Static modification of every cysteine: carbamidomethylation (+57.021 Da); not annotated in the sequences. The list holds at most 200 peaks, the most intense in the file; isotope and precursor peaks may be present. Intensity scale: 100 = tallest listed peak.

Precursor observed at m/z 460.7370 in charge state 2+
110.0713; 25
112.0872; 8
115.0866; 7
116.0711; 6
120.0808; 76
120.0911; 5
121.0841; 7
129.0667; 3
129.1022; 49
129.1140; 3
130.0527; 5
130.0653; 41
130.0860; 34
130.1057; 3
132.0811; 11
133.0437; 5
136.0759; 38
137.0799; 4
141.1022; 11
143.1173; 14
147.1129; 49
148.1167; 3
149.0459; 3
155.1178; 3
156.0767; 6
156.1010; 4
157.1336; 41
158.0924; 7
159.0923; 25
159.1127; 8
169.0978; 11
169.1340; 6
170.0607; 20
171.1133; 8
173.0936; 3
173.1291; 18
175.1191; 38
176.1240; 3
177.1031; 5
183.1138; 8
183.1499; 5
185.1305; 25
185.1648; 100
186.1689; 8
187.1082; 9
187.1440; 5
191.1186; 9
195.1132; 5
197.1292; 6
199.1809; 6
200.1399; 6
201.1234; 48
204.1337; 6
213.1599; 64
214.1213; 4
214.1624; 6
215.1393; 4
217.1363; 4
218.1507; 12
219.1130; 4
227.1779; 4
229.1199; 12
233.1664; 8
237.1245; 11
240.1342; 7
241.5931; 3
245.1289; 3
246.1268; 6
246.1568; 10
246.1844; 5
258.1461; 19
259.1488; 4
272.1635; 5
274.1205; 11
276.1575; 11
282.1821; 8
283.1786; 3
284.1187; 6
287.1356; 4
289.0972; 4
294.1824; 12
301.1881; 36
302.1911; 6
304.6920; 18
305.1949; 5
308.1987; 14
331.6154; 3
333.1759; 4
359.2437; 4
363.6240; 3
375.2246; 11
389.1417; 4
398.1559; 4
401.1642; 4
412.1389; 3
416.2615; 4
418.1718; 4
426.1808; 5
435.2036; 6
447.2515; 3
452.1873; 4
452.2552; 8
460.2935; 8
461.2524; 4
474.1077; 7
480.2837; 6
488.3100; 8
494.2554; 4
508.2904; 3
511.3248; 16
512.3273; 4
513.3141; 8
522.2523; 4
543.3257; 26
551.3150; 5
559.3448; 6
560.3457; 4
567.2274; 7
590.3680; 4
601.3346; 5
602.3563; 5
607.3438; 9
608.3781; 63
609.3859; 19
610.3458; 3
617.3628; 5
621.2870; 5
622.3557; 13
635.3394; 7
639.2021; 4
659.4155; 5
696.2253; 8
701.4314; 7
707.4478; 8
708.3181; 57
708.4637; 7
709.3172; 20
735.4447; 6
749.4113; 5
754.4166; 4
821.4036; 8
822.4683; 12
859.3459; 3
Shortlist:
  VLSWMER, probability 95%
Error: +0.9 ppm
Bond coverage: 5 of 6
Protein match: Alanyl-tRNA editing protein Aarsd1 (AARSD1, G1TF82)
Observed mass: 919.459 Da
Marked peaks: 112.0872: imm(R-NH3); 129.1140: imm(R); 158.0924: y1-NH3; 159.0923: imm(W); 175.1191: y1; 176.1240: y1 M+1; 185.1648: a2; 186.1689: a2 M+1; 213.1599: b2; 214.1624: b2 M+1; 282.1821: b3-H2O; 287.1356: y2-NH3; 418.1718: y3-NH3; 435.2036: y3; 621.2870: y4; 708.3181: y5; 709.3172: y5 M+1; 821.4036: y6
Probable co-eluting peptide: IVVPPLPGK/2 at m/z 460.30, with 147.1129: y1; 204.1337: y2; 301.1881: y3; 511.3248: y5; 608.3781: y6; 707.4478: y7

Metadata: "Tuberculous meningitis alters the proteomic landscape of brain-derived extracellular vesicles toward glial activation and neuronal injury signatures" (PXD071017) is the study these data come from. Species sampled: Oryctolagus cuniculus. Conditions of this sample: material: brain-derived extracellular vesicles. Enzyme used for proteolysis: trypsin. Spectra were acquired on Orbitrap Exploris 240.